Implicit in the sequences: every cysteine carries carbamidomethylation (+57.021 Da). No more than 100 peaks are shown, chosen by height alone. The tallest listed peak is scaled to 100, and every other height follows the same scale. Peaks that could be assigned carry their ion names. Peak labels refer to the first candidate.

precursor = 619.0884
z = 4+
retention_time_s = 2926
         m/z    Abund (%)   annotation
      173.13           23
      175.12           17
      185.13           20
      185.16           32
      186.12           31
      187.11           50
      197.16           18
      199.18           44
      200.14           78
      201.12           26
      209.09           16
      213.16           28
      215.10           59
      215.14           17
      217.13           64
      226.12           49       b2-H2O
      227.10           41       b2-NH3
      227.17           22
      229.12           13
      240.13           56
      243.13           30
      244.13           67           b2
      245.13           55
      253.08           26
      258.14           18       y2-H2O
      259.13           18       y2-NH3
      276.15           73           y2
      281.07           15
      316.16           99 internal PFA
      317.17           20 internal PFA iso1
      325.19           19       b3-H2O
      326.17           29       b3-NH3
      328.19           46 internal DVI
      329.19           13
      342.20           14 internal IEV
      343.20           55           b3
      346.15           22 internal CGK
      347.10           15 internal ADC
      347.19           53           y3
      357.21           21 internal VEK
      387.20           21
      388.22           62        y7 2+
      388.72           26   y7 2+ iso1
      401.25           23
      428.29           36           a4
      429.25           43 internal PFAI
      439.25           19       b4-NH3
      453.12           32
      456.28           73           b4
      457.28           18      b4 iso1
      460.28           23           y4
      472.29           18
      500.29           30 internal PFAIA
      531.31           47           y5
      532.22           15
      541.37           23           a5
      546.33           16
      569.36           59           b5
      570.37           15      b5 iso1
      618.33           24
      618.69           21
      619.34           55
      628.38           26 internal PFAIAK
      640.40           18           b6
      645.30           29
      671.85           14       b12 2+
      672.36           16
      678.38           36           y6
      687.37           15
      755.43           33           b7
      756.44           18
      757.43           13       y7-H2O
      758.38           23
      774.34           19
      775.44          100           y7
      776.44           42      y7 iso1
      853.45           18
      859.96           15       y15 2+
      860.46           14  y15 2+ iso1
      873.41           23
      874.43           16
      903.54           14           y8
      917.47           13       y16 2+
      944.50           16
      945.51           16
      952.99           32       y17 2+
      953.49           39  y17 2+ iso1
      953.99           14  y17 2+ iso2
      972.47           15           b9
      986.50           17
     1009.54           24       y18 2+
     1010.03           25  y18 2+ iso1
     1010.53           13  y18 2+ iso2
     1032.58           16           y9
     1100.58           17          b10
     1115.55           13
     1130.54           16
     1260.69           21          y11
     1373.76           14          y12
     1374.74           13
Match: KDVIIADCGKIEVEKPFAIAKE (very strong)
PTMs: only the fixed ones
Molecular formula: C111H185N27O34S
Calculated monoisotopic mass: 2472.3298 Da
Matched intensity: 58%
Protein match: Peptidyl-prolyl cis-trans isomerase B (PPIB, P23284)
Position in protein: 195-216
Taxon: Homo sapiens
Observed mass: 2472.324 Da

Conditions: Taxonomy: Homo sapiens. The sample: clinical group: rheumatoid arthritis; material: CD8+ T cells; method: LC-MS/MS Q Exactive. Precursor fragmentation: HCD.